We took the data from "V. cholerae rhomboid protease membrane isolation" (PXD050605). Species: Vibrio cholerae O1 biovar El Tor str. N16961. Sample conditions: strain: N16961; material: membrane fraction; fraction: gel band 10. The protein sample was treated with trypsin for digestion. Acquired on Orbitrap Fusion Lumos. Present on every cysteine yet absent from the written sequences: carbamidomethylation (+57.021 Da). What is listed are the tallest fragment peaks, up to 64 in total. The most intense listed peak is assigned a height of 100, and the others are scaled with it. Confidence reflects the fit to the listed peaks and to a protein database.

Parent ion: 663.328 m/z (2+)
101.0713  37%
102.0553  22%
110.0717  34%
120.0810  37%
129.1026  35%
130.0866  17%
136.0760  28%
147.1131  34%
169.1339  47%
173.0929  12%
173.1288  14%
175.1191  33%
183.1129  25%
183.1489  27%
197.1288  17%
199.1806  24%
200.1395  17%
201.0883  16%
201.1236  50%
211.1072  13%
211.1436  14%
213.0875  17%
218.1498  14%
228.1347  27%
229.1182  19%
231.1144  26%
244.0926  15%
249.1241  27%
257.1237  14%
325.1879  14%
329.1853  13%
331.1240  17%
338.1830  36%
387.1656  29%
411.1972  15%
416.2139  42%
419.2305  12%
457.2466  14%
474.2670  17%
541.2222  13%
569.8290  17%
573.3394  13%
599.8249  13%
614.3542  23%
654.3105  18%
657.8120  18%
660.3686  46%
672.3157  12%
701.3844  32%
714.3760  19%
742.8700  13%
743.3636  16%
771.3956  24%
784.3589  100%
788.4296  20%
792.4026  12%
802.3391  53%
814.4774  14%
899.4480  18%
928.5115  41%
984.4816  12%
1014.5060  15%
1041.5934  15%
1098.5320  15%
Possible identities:
* LNNSIPSFDYR | 99%
PTMs: none | Cleavages seen: 5 of 10 | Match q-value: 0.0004 | Source protein: diguanylate cyclase (VC_A0074, Q9KN91) | Residues the ladder does not order: L1-N2, S4-I5, P6-D9
Labelled peaks: {"784.3589": "y6", "120.0810": "imm. F", "338.1830": "y2", "175.1191": "y1", "136.0760": "imm. Y", "228.1347": "b2", "200.1395": "a2", "411.1972": "b4-H2O", "1098.5320": "y9", "211.1072": "b2-NH3", "984.4816": "y8"}